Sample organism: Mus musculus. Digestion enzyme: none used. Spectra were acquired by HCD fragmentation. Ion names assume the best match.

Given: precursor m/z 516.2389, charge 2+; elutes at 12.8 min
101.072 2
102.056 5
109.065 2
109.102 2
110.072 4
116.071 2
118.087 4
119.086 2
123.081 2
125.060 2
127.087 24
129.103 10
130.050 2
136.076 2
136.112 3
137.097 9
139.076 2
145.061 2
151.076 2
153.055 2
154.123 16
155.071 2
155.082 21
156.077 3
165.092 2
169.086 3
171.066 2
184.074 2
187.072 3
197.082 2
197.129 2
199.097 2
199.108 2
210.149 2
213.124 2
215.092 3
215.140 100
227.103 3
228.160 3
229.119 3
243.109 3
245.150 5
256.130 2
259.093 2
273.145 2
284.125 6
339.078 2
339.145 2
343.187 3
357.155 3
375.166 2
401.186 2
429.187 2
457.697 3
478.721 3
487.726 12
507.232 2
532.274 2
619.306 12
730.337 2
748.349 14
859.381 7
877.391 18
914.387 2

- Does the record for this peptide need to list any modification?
  No modification to report.

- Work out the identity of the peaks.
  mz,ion
118.087,y1 +V
532.274,y4 +REE
619.306,y5 +S
748.349,y6 +E
877.391,y7 +E
487.726,y8(2+) +P
155.082,b2 +GP
284.125,b3 +E
914.387,b8
457.697,b8(2+)
229.119,y2-H2O
730.337,y6-H2O
859.381,y7-H2O
478.721,y8-H2O(2+)
127.087,a2
256.130,a3
507.232,precursor-H2O(2+)
102.056,imm E

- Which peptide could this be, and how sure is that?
  GPEESREEV
Assignment confidence: 99%

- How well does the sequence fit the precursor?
  The calculated value is m/z 516.2356, and the resulting error is +6.3 ppm.

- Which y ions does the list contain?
  y1, y4, y5, y6, y7 and y8.